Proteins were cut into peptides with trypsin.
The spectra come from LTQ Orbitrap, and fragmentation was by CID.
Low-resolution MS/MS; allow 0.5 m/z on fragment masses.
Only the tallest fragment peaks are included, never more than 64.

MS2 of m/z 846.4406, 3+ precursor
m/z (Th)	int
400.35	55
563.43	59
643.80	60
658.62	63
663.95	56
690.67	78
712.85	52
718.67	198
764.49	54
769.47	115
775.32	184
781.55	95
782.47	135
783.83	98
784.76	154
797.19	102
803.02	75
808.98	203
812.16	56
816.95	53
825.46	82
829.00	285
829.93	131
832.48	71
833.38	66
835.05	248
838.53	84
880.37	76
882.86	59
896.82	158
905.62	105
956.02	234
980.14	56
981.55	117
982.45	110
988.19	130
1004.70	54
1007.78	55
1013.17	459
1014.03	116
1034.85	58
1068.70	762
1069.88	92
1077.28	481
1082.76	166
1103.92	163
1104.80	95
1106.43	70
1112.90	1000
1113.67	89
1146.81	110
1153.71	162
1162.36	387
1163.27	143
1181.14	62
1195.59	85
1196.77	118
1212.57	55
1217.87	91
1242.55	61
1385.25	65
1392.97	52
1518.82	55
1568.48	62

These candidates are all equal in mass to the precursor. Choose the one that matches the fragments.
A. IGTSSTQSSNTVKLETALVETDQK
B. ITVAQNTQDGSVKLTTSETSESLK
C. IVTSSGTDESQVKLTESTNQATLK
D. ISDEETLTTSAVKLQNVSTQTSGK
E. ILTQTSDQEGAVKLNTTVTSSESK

B, i.e. ITVAQNTQDGSVKLTTSETSESLK.

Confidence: 99%
Matched peaks: [(563.43, "y5"), (718.67, "y20^3+"), (783.83, "y15^2+"), (808.98, "y23^3+"), (832.48, "y16-18^2+"), (838.53, "b8-18"), (880.37, "y8"), (905.62, "y17^2+"), (956.02, "y18^2+"), (981.55, "y9"), (988.19, "b19^2+"), (1013.17, "y19^2+"), (1077.28, "y20^2+"), (1082.76, "y10"), (1112.90, "y21^2+"), (1162.36, "y22^2+"), (1195.59, "y11"), (1212.57, "y23^2+")]